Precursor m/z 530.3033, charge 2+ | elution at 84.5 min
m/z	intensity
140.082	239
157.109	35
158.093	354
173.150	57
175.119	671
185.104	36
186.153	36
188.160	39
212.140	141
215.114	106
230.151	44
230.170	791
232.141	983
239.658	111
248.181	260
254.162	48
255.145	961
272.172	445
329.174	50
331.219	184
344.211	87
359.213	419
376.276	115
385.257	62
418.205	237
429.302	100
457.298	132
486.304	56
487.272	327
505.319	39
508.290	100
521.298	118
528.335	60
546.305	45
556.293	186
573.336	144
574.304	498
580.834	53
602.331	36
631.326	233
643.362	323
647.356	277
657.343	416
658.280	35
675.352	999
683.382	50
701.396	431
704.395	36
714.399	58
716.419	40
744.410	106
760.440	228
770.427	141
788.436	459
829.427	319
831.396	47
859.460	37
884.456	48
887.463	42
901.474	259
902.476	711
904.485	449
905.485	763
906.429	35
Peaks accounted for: y1 +R (175.119); y2 +P (272.172); y3 +L (385.257); y4 +T (486.304); y5 +S (573.336); y6 +Q (701.396); b1 +[+229.1629]-E (359.213); b2 +Q (487.272); b3 +S (574.304); b4 +T (675.352); b5 +L (788.436); y1-H2O (157.109); y1-NH3 (158.093); y2-H2O (254.162); y2-NH3 (255.145); y6-H2O (683.382); b3-H2O (556.293); b4-H2O (657.343); b5-H2O (770.427); a1 (331.219); a3 (546.305); a4 (647.356); a5 (760.440); p-H2O++ (521.298); intact tag (230.170)
Peptide call: [+229.1629]-EQSTLPR
Reliability: 0.99
Elemental formula: C42[13C]4H79N12[15N]O15
Calculated monoisotopic mass: 1058.5923 Da
Explained intensity: 56%
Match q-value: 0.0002
Species: Homo sapiens
Observed mass: 1058.592 Da

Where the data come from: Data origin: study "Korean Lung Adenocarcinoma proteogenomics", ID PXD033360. The biological source of the sample is Homo sapiens. For digestion, trypsin was used. Fragmentation by HCD; spectra measured on Q Exactive.